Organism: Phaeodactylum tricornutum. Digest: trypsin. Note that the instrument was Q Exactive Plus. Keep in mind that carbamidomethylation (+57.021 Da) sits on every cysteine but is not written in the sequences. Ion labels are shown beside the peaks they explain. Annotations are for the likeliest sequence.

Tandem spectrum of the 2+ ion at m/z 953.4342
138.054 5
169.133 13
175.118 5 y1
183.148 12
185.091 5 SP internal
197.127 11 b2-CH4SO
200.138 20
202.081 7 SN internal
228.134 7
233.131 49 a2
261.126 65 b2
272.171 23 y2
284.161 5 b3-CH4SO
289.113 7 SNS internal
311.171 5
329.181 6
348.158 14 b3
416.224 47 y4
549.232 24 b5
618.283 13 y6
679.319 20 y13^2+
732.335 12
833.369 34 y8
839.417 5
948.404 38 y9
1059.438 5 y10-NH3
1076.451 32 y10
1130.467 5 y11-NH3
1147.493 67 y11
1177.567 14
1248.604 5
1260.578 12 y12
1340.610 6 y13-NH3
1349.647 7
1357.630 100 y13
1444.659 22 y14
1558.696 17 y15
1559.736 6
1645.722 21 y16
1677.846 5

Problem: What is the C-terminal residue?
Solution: Arginine, written R.

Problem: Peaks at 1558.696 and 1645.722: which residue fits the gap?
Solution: The spacing comes out at 87.026. That corresponds to serine (S), residue mass 87.032.

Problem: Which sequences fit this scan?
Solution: M(+15.99)LSNSPIAQDTNSDGSPR 99%

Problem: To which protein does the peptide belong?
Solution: Uncharacterized protein (PHATRDRAFT_19901, B7FXQ3), residues 710 to 727.

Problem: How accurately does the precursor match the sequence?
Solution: The deviation from the calculated m/z of 953.4340 is +0.2 ppm.

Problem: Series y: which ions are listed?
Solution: y1, y2, y4, y6, y8, y9, y10, y11, y12, y13, y14, y15 and y16.